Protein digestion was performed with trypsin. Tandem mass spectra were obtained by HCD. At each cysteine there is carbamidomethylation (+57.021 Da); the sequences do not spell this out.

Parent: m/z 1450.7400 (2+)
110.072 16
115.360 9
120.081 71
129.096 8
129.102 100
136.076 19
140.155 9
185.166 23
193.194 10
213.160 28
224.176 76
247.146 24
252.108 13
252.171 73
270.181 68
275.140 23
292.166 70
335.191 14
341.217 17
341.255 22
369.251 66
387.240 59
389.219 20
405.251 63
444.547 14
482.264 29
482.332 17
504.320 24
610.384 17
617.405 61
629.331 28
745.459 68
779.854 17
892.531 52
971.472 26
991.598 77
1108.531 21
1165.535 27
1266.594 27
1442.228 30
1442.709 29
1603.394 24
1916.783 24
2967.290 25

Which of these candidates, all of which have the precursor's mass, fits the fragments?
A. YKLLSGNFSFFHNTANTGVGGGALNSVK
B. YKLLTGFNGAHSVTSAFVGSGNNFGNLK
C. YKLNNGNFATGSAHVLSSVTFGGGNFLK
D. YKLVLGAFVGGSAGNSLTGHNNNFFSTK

YKLVLGAFVGGSAGNSLTGHNNNFFSTK (D). The b and y ions that match come to 2 for A, 2 for B, 2 for C and 14 for D.

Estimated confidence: 0.99
Peak identities: 110.072 Imm-H; 120.081 Imm-F; 129.102 y1-H2O; 136.076 Imm-Y; 185.166 internal LV-CO; 213.160 internal LV; 247.146 internal FV; 252.108 internal HN; 270.181 internal VLG; 275.140 b2-NH3; 292.166 b2; 335.191 y3; 341.217 internal VLGA; 341.255 internal KLV; 387.240 b3-H2O; 389.219 internal LGAF; 405.251 b3; 482.264 y4; 504.320 b4; 617.405 b5; 629.331 y5; 745.459 b7; 892.531 b8; 971.472 y8; 991.598 b9; 1108.531 y9; 1165.535 y10; 1266.594 y11; 1442.228 precursor-NH3++